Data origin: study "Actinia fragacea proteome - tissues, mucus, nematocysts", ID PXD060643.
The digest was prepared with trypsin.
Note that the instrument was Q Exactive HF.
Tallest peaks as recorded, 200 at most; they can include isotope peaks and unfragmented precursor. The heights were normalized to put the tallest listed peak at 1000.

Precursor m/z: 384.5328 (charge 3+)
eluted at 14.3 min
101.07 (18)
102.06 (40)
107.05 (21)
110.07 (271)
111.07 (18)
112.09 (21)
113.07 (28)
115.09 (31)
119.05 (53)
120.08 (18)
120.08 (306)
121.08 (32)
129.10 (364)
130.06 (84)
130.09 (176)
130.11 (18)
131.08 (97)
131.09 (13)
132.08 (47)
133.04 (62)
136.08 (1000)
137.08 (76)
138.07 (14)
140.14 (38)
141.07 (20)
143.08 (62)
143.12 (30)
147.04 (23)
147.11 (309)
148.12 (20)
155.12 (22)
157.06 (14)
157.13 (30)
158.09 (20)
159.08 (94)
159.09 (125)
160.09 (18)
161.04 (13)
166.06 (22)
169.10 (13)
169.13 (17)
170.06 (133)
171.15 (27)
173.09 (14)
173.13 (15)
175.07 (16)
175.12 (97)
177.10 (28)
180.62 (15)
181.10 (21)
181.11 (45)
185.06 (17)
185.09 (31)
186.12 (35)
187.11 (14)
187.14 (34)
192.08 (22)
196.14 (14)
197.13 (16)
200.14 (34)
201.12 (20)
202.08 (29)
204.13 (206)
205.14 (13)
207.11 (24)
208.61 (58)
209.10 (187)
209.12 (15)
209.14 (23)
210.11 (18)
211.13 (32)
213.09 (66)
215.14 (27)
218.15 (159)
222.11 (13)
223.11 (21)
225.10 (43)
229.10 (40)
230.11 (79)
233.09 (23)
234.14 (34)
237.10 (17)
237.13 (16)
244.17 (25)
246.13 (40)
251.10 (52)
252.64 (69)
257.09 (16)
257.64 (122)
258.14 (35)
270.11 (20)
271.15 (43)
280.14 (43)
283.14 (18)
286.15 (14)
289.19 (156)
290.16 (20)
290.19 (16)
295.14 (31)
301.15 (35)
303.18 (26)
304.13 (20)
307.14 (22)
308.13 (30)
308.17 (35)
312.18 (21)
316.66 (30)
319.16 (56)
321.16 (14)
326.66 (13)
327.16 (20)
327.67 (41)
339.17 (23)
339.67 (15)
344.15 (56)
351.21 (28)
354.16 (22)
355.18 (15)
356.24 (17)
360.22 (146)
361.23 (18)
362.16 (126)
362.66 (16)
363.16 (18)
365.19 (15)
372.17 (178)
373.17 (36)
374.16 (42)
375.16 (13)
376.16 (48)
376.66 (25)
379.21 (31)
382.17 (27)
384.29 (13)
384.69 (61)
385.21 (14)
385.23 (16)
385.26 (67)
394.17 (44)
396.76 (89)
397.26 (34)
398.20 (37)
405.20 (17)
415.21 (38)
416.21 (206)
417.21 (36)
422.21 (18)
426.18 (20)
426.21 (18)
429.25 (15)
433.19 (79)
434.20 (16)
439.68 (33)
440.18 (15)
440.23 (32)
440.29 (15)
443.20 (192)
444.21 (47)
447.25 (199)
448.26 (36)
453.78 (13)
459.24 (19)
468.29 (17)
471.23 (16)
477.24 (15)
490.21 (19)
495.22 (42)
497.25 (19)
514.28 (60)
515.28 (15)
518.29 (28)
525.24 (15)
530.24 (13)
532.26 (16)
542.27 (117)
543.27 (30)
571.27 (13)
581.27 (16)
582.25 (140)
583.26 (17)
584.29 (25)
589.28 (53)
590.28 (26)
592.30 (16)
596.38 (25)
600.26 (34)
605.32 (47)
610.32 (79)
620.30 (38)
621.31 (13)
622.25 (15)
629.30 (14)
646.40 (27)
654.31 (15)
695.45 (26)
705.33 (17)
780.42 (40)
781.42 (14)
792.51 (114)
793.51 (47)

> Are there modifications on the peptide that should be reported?
The answer is no.

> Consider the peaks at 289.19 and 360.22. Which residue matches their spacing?
The spacing of 71.03 matches alanine (A), whose residue mass is 71.04.

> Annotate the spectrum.
147.11 -> y1 +K | 218.15 -> y2 +A | 289.19 -> y3 +A | 360.22 -> y4 +A | 180.62 -> y4++ | 447.25 -> y5 +S | 610.32 -> y6 +Y | 780.42 -> y8 +AV | 459.24 -> y9++ +H | 372.17 -> b3 +YAH | 443.20 -> b4 +A | 222.11 -> b4++ | 542.27 -> b5 +V | 705.33 -> b6 +Y | 129.10 -> y1-H2O | 130.09 -> y1-NH3 | 200.14 -> y2-H2O | 201.12 -> y2-NH3 | 429.25 -> y5-H2O | 592.30 -> y6-H2O | 354.16 -> b3-H2O | 207.11 -> a2 | 415.21 -> a4 | 514.28 -> a5 | 230.11 -> internal SAA | 280.14 -> internal AHA | 301.15 -> internal SAAA | 308.17 -> internal HAV | 379.21 -> internal AHAV | 471.23 -> internal HAVY | 110.07 -> H immonium | 136.08 -> Y immonium | 111.07 -> H immonium iso1 | 130.11 -> y1-H2O iso1 | 131.09 -> y1-NH3 iso1 | 137.08 -> Y immonium iso1 | 148.12 -> y1 iso1 | 290.19 -> y3 iso1 | 361.23 -> y4 iso1 | 373.17 -> b3 iso1 | 444.21 -> b4 iso1 | 448.26 -> y5 iso1 | 515.28 -> a5 iso1 | 543.27 -> b5 iso1 | 781.42 -> y8 iso1

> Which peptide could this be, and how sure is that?
YAHAVYSAAAK [0.99]

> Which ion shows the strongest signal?
The peak at m/z 136.08 is the ion Y immonium, which here means the immonium ion of tyrosine.

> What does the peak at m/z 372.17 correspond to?
m/z 372.17, ion b3, the first 3 residues (YAH), charge 1+.